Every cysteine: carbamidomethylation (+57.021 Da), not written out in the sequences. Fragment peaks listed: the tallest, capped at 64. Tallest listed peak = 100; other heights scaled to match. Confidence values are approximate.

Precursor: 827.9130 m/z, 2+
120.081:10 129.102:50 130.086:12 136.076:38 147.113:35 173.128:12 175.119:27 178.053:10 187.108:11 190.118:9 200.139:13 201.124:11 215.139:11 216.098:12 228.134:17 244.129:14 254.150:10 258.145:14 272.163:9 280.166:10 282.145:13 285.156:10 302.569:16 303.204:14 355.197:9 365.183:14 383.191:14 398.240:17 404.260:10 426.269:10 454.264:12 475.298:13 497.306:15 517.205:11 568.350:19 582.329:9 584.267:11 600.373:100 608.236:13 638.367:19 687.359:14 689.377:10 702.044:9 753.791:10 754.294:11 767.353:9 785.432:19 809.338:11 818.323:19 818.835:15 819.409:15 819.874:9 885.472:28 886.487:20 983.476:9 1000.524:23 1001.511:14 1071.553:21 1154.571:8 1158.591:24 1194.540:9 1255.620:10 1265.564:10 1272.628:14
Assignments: 175.119 (y1); 404.260 (y3); 475.298 (y4); 638.367 (y5); 785.432 (y6); 886.487 (y7); 1000.524 (y8); 1071.553 (y9); 1158.591 (y10); 1272.628 (y11); 282.145 (b3); 383.191 (b4); 584.267 (b6); 983.476 (y8-NH3); 1255.620 (y11-NH3); 365.183 (b4-H2O); 254.150 (a3); 355.197 (a4); 819.409 (precursor-NH3^2+); 120.081 (Imm-F); 136.076 (Imm-Y)
Suggested sequence: [-17.0265]-QAVTNSANTFYATKR
Conf.: 0.99
Modifications: cyclisation to pyroglutamate on the N-terminus
Chemical formula: C72H111N21O24
Precursor mass error: +0.2 ppm
Intensity explained: 33%
Cleavages seen: 11 of 14
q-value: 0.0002
Species: Tenebrio molitor
Observed mass: 1653.811 Da
Order taken from the database: Q1-V3, T13-K14

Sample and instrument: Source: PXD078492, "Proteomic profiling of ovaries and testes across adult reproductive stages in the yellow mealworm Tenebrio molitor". The sample was sourced from Tenebrio molitor. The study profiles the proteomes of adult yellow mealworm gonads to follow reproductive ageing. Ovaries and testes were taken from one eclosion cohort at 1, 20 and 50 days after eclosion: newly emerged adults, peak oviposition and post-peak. The sample: material: ovary; time: 1 days post-eclosion. The sample was digested using trypsin. These are HCD spectra acquired on Q Exactive HF.